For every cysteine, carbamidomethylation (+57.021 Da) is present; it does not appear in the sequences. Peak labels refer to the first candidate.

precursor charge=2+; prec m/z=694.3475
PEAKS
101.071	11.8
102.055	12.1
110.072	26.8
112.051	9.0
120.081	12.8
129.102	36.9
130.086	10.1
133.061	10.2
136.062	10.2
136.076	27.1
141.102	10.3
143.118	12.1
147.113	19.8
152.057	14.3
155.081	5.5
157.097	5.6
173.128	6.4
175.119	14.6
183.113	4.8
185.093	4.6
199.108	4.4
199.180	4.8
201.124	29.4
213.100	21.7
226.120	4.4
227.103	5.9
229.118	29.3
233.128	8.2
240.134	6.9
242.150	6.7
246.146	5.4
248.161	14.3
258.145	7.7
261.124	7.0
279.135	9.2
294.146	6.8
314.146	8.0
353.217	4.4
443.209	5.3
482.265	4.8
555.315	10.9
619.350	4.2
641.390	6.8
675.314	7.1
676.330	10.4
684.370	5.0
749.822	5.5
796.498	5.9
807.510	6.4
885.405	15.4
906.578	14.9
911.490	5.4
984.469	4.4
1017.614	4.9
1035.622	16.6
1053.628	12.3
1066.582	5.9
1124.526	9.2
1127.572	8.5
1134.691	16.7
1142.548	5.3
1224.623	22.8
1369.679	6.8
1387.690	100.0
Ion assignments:
147.113 → y1 +K
248.161 → y2 +T
684.370 → y6
911.490 → y8 +NL
1127.572 → y10 +SE
1224.623 → y11 +P
261.124 → b2 +YP
129.102 → y1-18
130.086 → y1-17
233.128 → a2
1387.690 → parent
102.055 → imm E
110.072 → imm H
136.076 → imm Y
Putative IDs:
- YPSENLHDAITK (99%)
Bond coverage: 6 of 11; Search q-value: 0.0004; From protein: von Willebrand factor A domain-containing protein 8 (Vwa8, Q8CC88); Precursor neutral mass: 1386.680 Da; Order taken from the database: S3-E4, N5-L6, H7-I10

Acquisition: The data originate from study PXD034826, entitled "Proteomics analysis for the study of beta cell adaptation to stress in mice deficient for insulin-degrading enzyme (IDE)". Species of origin: Mus musculus. Conditions of this sample: strain: NOD; material: pancreatic islets. Digestion was done with trypsin. The measurements were made on timsTOF. The software merged each recognised isotope cluster into one peak at charge 1.